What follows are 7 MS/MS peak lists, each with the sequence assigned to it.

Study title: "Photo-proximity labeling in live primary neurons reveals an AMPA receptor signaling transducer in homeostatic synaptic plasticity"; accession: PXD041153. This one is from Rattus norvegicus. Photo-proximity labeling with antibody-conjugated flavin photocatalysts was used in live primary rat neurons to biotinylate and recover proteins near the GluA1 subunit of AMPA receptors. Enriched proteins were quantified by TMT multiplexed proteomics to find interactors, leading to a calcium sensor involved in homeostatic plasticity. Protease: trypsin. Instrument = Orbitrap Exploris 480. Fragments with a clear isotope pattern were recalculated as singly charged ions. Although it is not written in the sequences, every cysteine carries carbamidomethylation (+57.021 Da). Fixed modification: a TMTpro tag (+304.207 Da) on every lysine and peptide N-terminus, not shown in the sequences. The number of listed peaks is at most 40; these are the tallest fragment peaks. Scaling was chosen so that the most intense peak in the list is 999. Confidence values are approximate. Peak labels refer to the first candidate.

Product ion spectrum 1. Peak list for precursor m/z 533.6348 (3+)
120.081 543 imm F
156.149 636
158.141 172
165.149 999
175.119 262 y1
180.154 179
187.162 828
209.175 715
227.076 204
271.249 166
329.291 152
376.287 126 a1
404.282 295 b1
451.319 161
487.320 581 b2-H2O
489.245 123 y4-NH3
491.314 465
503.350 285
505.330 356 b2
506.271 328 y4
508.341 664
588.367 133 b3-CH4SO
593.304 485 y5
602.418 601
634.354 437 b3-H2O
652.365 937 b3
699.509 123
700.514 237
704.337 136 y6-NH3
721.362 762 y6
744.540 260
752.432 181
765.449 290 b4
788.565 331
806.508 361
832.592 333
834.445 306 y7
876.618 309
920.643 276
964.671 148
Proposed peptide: VTM(ox)ILQSPSFR
Probability: 99%
Molecular formula: C65[13C]7H120N16[15N]2O20S
Matched intensity: 41%
Backbone bonds with an ion: 8 of 10
Neutral mass: 1597.883 Da

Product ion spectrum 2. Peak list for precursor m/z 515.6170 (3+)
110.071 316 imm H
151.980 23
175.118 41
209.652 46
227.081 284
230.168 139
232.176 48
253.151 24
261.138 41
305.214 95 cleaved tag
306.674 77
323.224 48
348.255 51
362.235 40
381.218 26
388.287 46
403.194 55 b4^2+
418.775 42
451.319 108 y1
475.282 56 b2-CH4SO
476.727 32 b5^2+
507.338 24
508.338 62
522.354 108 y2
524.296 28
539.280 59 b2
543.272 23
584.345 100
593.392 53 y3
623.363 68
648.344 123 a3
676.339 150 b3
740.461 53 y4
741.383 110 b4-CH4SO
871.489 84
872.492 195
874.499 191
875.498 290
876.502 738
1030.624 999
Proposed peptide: SM(ox)HEFAAK
Probability: 99%
Molecular formula: C56[13C]14H111N13[15N]4O19S
Matched intensity: 26%
Backbone bonds with an ion: 6 of 7
Neutral mass: 1543.829 Da

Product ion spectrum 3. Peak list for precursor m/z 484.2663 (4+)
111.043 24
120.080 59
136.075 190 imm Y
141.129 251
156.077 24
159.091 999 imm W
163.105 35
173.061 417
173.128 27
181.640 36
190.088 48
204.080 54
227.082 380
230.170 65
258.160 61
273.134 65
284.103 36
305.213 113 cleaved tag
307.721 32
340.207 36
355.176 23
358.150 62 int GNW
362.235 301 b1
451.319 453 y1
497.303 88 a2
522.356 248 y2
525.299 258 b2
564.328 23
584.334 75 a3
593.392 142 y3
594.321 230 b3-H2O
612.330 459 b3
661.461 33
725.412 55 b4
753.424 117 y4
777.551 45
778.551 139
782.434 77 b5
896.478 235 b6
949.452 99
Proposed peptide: GYSLGNWVCAAK
Probability: 99%
Molecular formula: C75[13C]14H138N18[15N]4O23S
Matched intensity: 67%
Backbone bonds with an ion: 10 of 11
Neutral mass: 1933.036 Da

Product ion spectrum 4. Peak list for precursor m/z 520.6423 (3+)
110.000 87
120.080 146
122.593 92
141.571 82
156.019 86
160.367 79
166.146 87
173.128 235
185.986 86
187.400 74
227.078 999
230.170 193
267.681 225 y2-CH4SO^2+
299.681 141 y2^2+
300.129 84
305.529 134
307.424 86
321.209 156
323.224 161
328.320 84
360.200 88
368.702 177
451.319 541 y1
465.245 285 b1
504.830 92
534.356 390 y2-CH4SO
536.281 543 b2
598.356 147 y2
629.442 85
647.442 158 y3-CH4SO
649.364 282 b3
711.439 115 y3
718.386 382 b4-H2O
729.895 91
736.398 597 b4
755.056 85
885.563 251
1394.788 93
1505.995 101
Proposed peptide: CAISILM(ox)K
Probability: 99%
Molecular formula: C56[13C]14H124N12[15N]4O18S2
Matched intensity: 49%
Backbone bonds with an ion: 7 of 7
Neutral mass: 1558.905 Da

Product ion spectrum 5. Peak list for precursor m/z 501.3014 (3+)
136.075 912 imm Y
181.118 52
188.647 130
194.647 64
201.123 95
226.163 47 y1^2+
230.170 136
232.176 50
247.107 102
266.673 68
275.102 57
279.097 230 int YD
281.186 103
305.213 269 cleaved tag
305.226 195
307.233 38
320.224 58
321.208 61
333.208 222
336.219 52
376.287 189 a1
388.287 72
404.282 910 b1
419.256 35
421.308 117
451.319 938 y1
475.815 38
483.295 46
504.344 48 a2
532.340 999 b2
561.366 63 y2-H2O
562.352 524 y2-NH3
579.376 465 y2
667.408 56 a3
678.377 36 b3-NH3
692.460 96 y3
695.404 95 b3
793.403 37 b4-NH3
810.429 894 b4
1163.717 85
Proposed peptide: VQYDLQK
Probability: 99%
Molecular formula: C56[13C]14H114N12[15N]4O19
Matched intensity: 78%
Backbone bonds with an ion: 6 of 6
Neutral mass: 1500.882 Da

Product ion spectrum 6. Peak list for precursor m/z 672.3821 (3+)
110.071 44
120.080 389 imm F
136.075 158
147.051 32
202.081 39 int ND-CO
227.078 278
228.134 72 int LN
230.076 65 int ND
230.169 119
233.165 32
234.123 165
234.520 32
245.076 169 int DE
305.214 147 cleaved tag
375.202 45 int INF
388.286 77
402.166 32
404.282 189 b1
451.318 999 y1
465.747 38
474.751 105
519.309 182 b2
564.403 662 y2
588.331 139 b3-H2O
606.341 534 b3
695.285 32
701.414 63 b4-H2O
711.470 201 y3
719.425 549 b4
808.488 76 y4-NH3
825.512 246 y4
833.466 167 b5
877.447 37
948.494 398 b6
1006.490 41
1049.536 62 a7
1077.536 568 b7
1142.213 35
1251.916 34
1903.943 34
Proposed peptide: VDSLNDEINFLK
Probability: 99%
Molecular formula: C78[13C]14H149N17[15N]4O28
Matched intensity: 82%
Backbone bonds with an ion: 11 of 11
Neutral mass: 2014.124 Da

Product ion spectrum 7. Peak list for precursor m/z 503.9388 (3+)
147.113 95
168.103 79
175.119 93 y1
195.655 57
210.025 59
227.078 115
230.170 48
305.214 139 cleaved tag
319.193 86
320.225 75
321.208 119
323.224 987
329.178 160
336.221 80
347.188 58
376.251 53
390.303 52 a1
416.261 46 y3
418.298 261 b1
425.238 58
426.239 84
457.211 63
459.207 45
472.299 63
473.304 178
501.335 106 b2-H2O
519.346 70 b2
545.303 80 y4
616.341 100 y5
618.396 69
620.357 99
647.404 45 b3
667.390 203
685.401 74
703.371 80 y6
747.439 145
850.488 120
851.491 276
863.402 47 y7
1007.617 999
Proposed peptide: ITQCSAEIQR
Probability: 99%
Molecular formula: C56[13C]7H109N17[15N]2O21S
Matched intensity: 20%
Backbone bonds with an ion: 8 of 9
Neutral mass: 1508.795 Da